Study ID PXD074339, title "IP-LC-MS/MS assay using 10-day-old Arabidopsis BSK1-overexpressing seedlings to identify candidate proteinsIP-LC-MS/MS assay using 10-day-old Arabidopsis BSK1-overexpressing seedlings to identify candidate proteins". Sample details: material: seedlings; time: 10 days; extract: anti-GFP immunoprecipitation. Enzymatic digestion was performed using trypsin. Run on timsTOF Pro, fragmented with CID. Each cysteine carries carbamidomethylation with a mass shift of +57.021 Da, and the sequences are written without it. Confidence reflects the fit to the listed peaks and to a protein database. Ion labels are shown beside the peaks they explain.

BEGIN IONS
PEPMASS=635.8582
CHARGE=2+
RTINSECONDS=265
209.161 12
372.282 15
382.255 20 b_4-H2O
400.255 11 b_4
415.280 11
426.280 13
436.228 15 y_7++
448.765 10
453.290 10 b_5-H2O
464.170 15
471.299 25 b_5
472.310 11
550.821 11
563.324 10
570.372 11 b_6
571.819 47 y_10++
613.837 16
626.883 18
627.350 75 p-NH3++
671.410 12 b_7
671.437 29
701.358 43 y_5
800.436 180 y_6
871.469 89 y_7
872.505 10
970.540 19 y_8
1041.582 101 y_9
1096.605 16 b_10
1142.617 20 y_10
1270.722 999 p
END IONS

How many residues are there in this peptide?
Residue count: 11.

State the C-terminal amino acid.
R, that is, arginine.

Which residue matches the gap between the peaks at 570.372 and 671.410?
Gap: 101.038 | Match: threonine (T) | Residue mass: 101.048

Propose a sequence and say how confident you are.
KTAVAVTHCKR (99%)

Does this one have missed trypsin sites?
The missed-cleavage count is 2, with no cut after K1 and K10.

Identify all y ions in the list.
y5, y6, y7, y8, y9 and y10.